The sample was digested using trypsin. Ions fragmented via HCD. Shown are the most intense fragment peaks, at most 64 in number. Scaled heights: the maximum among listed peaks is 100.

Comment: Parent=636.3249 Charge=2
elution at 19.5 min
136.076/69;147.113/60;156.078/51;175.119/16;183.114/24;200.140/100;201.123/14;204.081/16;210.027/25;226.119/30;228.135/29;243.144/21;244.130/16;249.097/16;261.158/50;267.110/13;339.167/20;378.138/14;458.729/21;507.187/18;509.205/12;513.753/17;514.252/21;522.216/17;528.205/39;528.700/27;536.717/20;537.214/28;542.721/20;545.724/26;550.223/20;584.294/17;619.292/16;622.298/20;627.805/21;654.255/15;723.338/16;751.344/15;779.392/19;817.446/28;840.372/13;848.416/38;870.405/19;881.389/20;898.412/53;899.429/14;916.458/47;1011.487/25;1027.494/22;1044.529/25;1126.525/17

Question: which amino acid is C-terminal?
K, lysine.

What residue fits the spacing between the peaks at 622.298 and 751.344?
Peak-to-peak difference 129.046; matches glutamate (E), residue mass 129.043.

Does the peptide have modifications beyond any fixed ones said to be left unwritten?
No.

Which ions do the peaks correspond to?
y1 147.113
a2 200.140
b2 228.135
y2-H2O 243.144
y2-NH3 244.130
int. HE-H2O 249.097
y2 261.158
int. HE 267.110
b3-NH3 339.167
y7 2+ 458.729
y8-H2O 2+ 513.753
y8-NH3 2+ 514.252
b5 622.298
prec-NH3 2+ 627.805
b6 751.344
y6 779.392
b7-NH3 881.389
b7 898.412
y7-NH3 899.429
y7 916.458
b8 1011.487
y8-NH3 1027.494
y8 1044.529

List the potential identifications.
NIQHEEFLNK (confidence 99%)

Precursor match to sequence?
Theory gives m/z 636.3226; the error is then +3.7 ppm.

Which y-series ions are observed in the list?
y1, y2, y6, y7 and y8.

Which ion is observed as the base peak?
You are looking at a2 at m/z 200.140, which corresponds to the first 2 residues (NI), charge 1+, minus CO.

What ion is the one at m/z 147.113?
m/z 147.113 is assigned as y1, that is, the last residue (K), charge 1+.